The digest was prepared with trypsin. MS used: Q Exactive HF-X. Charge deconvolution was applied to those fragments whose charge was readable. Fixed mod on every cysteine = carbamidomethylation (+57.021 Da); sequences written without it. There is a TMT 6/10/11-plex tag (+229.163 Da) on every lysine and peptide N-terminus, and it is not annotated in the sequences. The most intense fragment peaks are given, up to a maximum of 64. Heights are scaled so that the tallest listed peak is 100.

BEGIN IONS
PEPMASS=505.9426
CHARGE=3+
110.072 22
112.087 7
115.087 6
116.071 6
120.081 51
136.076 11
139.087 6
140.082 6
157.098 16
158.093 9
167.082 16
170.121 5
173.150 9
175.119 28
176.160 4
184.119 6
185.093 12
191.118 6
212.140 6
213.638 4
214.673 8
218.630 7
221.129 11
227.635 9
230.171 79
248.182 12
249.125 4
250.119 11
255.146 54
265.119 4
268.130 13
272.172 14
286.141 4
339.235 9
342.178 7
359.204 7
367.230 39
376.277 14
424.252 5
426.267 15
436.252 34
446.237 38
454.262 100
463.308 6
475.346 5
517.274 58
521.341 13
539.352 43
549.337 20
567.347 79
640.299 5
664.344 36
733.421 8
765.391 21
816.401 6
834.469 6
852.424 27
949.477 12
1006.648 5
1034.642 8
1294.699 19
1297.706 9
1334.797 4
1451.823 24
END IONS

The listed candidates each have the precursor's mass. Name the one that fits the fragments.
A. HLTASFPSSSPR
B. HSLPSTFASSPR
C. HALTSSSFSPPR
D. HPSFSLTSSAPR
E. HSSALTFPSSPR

Answer: B
Matched b and y fragment ions: 6 for A, 14 for B, 4 for C, 5 for D and 8 for E.

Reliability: very strong, 99%
Fragment annotation: immonium H = 110.072; immonium R-NH3 = 112.087; immonium F = 120.081; internal PS-CO = 157.098; y1-NH3 = 158.093; internal PS-H2O = 167.082; y1 = 175.119; b1++ = 184.119; internal PS = 185.093; b2-H2O++ = 218.630; internal TF-CO = 221.129; b2++ = 227.635; intact tag = 230.171; internal TF = 249.125; y2-NH3 = 255.146; internal PST-H2O = 268.130; y2 = 272.172; internal PST = 286.141; a1 = 339.235; y3-NH3 = 342.178; y3 = 359.204; b1 = 367.230; a2 = 426.267; b2-H2O = 436.252; y4 = 446.237; b2 = 454.262; y5 = 517.274; a3 = 539.352; b3-H2O = 549.337; b3 = 567.347; y6 = 664.344; b5-H2O = 733.421; y7 = 765.391; b6-H2O = 834.469; y8 = 852.424; y9 = 949.477